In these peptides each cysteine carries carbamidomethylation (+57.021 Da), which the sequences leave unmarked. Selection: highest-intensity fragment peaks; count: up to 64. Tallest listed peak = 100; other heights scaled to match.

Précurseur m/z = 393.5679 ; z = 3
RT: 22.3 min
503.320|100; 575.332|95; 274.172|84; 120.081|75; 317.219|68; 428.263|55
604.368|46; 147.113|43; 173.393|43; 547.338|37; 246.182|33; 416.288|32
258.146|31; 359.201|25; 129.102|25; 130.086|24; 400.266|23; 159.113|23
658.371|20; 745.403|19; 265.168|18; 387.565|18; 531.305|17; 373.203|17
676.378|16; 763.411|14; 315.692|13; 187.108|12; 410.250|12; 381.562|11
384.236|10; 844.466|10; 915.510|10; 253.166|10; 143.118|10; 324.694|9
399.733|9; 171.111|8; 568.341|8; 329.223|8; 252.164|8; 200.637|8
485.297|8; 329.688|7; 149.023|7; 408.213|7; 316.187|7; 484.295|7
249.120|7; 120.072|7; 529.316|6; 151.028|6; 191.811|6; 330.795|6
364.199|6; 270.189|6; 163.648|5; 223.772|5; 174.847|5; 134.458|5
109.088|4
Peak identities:
ion	m/z
y1	147.113
y2	246.182
y3	317.219
y3++	159.113
y4	416.288
y5	503.320
y5++	252.164
y6	604.368
b4	428.263
b5	575.332
b6	676.378
b7	763.411
y1-H2O	129.102
y1-NH3	130.086
b2-NH3	253.166
b4-H2O	410.250
b6-H2O	658.371
b6-H2O++	329.688
b7-H2O	745.403
b7-H2O++	373.203
b8-H2O	844.466
b9-H2O	915.510
a4	400.266
a5	547.338
p-H2O+++	387.565
internal VA-CO	143.118
internal VA	171.111
internal SV	187.108
internal SVA	258.146
imm F	120.081
ID: IRGTFTSVAVK (almost certain)
Modifications: none
Chemical formula: C53H91N15O15
Intensity explained: 71%
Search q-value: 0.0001
Observed mass: 1177.682 Da
Stretches of unproven order: I1-T4

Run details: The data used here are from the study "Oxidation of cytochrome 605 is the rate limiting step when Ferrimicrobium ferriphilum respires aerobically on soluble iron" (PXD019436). Sample source (organism): Ferrimicrobium acidiphilum DSM 19497. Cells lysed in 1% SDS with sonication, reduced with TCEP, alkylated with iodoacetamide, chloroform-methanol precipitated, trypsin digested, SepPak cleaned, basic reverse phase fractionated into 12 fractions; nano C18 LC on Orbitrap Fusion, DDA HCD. Conditions of this sample: run type: fraction series; strain: DSM 19497; material: cells; fraction: basic reverse phase fraction 12. The proteins were cleaved with trypsin. Fragmentation: HCD; instrument: Orbitrap Fusion.